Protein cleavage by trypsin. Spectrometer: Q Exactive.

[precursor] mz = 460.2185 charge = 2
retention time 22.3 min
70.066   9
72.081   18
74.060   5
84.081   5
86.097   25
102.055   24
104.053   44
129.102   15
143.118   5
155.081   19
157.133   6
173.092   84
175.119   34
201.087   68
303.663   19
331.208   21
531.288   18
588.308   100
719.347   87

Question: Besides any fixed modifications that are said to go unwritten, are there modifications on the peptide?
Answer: No modification to report.

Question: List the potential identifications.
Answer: AEMGAEGVR (confidence 0.99)

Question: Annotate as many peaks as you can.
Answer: imm V = 72.08, imm E = 102.06, imm M = 104.05, a2 = 173.09, y1 = 175.12, b2 = 201.09, y3 = 331.21, y5 = 531.29, y6 = 588.31, y7 = 719.35